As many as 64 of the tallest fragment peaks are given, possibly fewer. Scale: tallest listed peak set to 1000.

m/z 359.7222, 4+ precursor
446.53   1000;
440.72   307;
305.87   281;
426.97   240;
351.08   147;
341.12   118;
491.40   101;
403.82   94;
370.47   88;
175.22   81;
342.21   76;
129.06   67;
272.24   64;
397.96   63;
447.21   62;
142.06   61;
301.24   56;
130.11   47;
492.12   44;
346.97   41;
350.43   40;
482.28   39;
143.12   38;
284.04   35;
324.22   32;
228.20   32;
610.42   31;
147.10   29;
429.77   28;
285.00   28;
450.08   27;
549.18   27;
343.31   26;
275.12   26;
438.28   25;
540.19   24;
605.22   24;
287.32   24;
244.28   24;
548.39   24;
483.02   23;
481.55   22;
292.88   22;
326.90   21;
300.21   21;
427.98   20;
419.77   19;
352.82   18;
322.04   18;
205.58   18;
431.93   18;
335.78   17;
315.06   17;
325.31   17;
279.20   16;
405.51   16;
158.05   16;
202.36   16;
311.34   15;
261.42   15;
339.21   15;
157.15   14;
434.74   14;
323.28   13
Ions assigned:
175.22 y1
272.24 y2
610.42 y5
305.87 y5(2+)
370.47 y6(2+)
426.97 y7(2+)
491.40 y8(2+)
403.82 y10(3+)
446.53 y11(3+)
341.12 b3
Plausible peptides:
* VKINELEPLKPR, probability 99%
PTMs: none | Chemical formula: C65H114N18O18 | Monoisotopic mass: 1434.8558 Da | Mass error: +2.7 ppm | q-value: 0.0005 | Precursor neutral mass: 1434.860 Da | Residues the ladder does not order: P8-K10

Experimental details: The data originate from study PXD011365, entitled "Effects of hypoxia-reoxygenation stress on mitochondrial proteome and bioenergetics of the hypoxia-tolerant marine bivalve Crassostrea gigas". Source organism: Magallana gigas. Sample conditions: material: gill mitochondria. Digestion of the proteins employed trypsin. The technique used to fragment the peptides was CID. Expect fragment mass errors of up to 0.5 m/z.